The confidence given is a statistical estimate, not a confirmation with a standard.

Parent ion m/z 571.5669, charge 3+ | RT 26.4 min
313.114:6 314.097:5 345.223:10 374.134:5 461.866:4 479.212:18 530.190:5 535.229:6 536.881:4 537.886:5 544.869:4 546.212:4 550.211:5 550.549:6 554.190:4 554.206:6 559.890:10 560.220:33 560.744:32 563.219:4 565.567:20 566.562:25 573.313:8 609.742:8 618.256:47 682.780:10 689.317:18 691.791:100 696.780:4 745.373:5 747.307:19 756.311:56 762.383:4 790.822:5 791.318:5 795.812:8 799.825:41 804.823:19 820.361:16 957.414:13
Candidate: NSEFDYHMNDDLGR
Probability: 0.99
Mods: none; Monoisotopic mass: 1711.6896 Da; Matched intensity: 72%
Fragment matches: 313.114 is b3-18, 314.097 is b3-17, 345.223 is y3, 479.212 is y8^2+, 546.212 is YHMN internal, 560.744 is y9^2+, 563.219 is FDYH internal, 565.567 is precursor-18^3+, 609.742 is y10-17^2+, 618.256 is y10^2+, 682.780 is y11-18^2+, 689.317 is y6, 691.791 is y11^2+, 747.307 is y12-18^2+, 756.311 is y12^2+, 790.822 is y13-18^2+, 791.318 is y13-17^2+, 799.825 is y13^2+, 820.361 is y7, 957.414 is y8

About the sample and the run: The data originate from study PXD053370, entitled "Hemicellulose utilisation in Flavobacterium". Derived from Flavobacterium sp. F52. Conditions of this sample: material: whole cells; medium: minimal A medium with glucose. The enzyme used for digestion was trypsin. The peptides were measured on Orbitrap Fusion.